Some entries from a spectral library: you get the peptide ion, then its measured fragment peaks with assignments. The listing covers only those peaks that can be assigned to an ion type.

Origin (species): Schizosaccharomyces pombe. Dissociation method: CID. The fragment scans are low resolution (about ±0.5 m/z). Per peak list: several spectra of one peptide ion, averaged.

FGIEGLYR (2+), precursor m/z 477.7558
-----
175.20 ; intensité 3 y1
177.10 ; intensité 2 a2
205.10 ; intensité 10 b2
290.20 ; intensité 3 a3
318.10 ; intensité 9 b3
338.20 ; intensité 15 y2
375.70 ; intensité 15 y6++
447.10 ; intensité 24 b4
448.20 ; intensité 5 b4 isotope
451.30 ; intensité 10 y3
452.10 ; intensité 3 y3 isotope
468.60 ; intensité 25 p-H2O++
486.20 ; intensité 3 b5-H2O
508.40 ; intensité 86 y4
509.40 ; intensité 14 y4 isotope
617.40 ; intensité 5 b6
637.30 ; intensité 100 y5
638.40 ; intensité 17 y5 isotope
750.40 ; intensité 24 y6
751.50 ; intensité 6 y6 isotope
780.40 ; intensité 2 b7
789.40 ; intensité 4 y7-H2O
807.50 ; intensité 17 y7
808.50 ; intensité 4 y7 isotope
-----
Match probability: 99%

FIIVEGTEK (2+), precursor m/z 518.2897
-----
233.10 ; intensité 21 a2
261.00 ; intensité 24 b2
374.30 ; intensité 6 b3
388.40 ; intensité 2 y7++
434.20 ; intensité 6 y4
473.10 ; intensité 5 b4
474.10 ; intensité 1 b4 isotope
563.30 ; intensité 12 y5
602.40 ; intensité 3 b5
662.30 ; intensité 26 y6
663.30 ; intensité 4 y6 isotope
757.30 ; intensité 2 y7-H2O
775.40 ; intensité 100 y7
776.40 ; intensité 20 y7 isotope
-----
Match probability: 99%